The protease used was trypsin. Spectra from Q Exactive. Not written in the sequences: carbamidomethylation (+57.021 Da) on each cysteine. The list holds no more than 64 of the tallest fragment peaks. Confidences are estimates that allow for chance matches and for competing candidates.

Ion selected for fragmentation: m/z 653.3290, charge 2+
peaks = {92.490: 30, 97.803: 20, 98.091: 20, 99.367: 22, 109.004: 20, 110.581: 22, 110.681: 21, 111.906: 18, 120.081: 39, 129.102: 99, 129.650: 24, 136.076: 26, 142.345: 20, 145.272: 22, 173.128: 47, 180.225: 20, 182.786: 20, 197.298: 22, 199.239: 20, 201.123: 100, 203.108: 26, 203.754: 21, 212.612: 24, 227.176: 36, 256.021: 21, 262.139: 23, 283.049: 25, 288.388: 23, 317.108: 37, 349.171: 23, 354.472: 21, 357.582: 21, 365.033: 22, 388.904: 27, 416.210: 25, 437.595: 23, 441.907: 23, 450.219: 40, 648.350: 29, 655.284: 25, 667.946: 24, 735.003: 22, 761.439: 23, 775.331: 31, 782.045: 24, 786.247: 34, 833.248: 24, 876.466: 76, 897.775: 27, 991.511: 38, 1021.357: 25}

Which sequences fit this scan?
1. SGGDIDIVVTSDK (near certain)

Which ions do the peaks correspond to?
129.102 [y1-H2O] | 262.139 [y2] | 317.108 [b4] | 349.171 [y3] | 450.219 [y4] | 648.350 [y6] | 761.439 [y7] | 876.466 [y8]

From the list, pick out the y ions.
y2, y3, y4, y6, y7 and y8.